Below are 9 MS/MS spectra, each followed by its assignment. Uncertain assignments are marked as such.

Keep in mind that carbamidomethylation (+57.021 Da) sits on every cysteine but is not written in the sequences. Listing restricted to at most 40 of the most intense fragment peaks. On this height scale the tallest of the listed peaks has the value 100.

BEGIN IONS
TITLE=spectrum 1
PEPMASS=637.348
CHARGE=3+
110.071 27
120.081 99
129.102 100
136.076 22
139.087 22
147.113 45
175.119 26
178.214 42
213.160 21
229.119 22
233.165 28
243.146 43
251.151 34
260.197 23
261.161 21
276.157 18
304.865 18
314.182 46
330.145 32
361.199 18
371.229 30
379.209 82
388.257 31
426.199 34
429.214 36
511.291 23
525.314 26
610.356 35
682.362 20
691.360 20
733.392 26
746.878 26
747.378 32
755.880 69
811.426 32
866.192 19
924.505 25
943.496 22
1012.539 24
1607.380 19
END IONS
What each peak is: none
Candidate sequences: unknown

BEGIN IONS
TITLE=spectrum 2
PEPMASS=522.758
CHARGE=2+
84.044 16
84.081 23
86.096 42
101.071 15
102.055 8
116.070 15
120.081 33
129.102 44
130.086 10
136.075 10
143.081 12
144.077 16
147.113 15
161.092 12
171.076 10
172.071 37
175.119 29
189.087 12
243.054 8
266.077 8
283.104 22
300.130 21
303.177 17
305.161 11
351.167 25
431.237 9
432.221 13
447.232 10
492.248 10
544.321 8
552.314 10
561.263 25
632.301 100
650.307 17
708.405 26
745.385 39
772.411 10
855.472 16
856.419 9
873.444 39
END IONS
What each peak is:
175.119 → y1 +R
303.177 → y2 +Q
432.221 → y3 +E
561.263 → y4 +E
632.301 → y5 +A
745.385 → y6 +I
873.444 → y7 +Q
171.076 → b1 +[Acetyl]-Q
856.419 → y7-NH3
143.081 → a1
84.044 → Imm-E-H2O
86.096 → Imm-L/I
101.071 → Imm-Q
102.055 → Imm-E
Candidate sequences:
1) [Acetyl]-QQIAEEQR at M+1: 85%
2) anything else: 15%
Mods: acetylation on the N-terminus; Elemental formula: C42H70N14O17; Order not shown by the fragments: none

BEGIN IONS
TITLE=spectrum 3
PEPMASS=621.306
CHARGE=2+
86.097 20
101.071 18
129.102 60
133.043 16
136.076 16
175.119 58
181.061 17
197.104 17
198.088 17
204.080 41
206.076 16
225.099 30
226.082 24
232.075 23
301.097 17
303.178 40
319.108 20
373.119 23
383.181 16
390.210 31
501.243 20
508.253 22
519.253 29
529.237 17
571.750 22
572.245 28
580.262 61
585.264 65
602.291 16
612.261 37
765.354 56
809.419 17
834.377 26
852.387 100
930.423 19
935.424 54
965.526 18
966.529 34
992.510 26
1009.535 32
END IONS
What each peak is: none
Candidate sequences: unknown

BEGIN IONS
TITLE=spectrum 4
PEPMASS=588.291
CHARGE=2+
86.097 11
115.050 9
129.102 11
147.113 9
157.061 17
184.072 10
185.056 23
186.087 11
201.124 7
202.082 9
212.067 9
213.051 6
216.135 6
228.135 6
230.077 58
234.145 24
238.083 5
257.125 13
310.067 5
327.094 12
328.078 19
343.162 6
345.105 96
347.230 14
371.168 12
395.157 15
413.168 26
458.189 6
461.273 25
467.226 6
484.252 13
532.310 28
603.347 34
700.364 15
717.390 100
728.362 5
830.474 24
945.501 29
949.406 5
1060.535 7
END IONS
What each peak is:
147.113 → y1 +K
234.145 → y2 +S
230.077 → b2 +DN
345.105 → b3 +N[Deamidated]
458.189 → b4 +I
129.102 → y1-H2O
216.135 → y2-H2O
212.067 → b2-H2O
213.051 → b2-NH3
327.094 → b3-H2O
328.078 → b3-NH3
202.082 → a2
343.162 → int. NN[Deamidated]I
86.097 → Imm-L/I
Candidate sequences:
1) DNN[Deamidated]ILELESK: 98%
Mods: deamidation on N3; Elemental formula: C49H82N12O21; Order not shown by the fragments: D1-N2, L5-E8

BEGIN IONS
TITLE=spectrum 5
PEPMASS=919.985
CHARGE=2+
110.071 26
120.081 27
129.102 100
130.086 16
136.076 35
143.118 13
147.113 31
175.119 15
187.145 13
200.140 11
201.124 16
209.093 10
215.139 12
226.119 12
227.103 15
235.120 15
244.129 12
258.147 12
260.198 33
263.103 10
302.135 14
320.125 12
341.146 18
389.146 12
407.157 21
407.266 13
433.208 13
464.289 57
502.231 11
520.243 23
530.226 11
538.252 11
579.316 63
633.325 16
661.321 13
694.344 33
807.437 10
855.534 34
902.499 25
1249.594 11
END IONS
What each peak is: none
Candidate sequences: no confident match

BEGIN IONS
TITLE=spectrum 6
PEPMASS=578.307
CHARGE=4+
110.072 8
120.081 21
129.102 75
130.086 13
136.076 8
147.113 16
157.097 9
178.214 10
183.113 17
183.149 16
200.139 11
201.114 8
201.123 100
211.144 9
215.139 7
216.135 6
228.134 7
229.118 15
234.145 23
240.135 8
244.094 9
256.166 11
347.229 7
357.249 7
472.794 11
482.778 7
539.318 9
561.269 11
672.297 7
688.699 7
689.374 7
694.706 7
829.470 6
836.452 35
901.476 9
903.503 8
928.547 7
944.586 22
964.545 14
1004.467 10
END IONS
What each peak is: none
Candidate sequences: unknown

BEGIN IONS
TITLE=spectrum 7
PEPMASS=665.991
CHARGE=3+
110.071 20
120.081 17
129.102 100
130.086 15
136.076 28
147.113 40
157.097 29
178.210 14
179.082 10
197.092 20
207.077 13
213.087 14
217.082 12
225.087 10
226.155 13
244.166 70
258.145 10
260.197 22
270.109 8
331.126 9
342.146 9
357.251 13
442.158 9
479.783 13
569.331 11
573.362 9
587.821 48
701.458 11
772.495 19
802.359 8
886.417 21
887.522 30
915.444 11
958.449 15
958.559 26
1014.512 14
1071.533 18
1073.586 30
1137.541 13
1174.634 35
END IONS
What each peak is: none
Candidate sequences: not identified

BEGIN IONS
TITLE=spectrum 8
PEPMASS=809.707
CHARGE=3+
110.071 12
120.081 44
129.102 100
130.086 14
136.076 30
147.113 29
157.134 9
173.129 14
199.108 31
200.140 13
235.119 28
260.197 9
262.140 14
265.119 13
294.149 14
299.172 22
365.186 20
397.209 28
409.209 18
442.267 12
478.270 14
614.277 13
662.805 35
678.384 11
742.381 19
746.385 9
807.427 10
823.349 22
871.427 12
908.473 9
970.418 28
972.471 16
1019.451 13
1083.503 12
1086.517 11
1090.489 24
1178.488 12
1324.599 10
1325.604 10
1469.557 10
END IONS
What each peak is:
147.113 → y1 +K
294.149 → y2 +M[Oxidation]
365.186 → y3 +A
478.270 → y4 +L
742.381 → y6 +TY
871.427 → y7 +E
972.471 → y8 +T
1086.517 → y9 +N
823.349 → b7
970.418 → b8 +F
1083.503 → b9 +L
129.102 → y1-H2O
130.086 → y1-NH3
678.384 → y6-CH4SO
807.427 → y7-CH4SO
908.473 → y8-CH4SO
265.119 → int. TY
120.081 → Imm-F
136.076 → Imm-Y
Candidate sequences:
1) GYKDETEFLGNSNTETYLAM[Oxidation]K: 99%
Mods: oxidation on M20; Elemental formula: C105H159N25O39S; Order not shown by the fragments: G1-E7, G10-S12, T16-Y17

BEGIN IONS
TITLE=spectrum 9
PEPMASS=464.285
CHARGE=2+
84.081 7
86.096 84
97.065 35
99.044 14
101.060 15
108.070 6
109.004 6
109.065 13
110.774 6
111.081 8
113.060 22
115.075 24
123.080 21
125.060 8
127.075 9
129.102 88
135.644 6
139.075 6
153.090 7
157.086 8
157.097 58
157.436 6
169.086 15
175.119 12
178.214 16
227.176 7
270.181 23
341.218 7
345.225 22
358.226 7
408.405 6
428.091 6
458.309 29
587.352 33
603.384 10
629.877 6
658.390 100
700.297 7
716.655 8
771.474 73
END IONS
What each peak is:
175.119 → y1 +R
345.225 → y3 +GL
458.309 → y4 +L
587.352 → y5 +E
658.390 → y6 +A
771.474 → y7 +L
86.096 → Imm-L/I
Candidate sequences:
1) [Acetyl]-ILAELGLR at M+1: 90%
Mods: acetylation on the N-terminus; Elemental formula: C42H75N11O12; Order not shown by the fragments: G6-L7

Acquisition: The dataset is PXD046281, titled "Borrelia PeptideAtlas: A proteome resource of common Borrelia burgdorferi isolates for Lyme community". Species: Borreliella burgdorferi. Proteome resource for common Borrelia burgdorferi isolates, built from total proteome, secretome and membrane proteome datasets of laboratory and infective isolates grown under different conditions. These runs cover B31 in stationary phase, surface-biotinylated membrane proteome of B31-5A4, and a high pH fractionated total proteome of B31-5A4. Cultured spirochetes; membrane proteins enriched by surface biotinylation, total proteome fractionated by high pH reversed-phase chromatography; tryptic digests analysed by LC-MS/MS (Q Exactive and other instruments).